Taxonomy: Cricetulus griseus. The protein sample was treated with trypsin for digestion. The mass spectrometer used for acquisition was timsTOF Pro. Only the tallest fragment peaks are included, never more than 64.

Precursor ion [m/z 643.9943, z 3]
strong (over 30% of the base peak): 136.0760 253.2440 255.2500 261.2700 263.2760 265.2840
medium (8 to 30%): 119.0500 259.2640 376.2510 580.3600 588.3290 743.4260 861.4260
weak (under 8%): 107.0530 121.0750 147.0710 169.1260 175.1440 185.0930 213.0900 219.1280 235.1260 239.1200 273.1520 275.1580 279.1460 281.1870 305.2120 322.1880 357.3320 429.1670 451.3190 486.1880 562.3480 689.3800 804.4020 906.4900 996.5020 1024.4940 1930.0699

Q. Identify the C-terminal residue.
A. K = lysine.

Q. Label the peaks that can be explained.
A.
* 451.3190 = y1 +K[TMTpro]
* 580.3600 = y2 +E
* 743.4260 = y3 +Y
* 906.4900 = y4 +Y
* 376.2510 = b1 +[TMTpro]-A
* 588.3290 = b3 +PD
* 689.3800 = b4 +T
* 804.4020 = b5 +D
* 861.4260 = b6 +G
* 1024.4940 = b7 +Y
* 562.3480 = y2-18
* 136.0760 = immonium Y
* 305.2120 = tag ion

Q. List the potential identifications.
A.
- [TMTpro]-APDTDGYYYEK[TMTpro], probability 0.99

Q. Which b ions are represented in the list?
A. b1, b3, b4, b5, b6 and b7.

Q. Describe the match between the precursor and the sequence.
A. Error -2.2 ppm vs. calculated m/z 643.9957.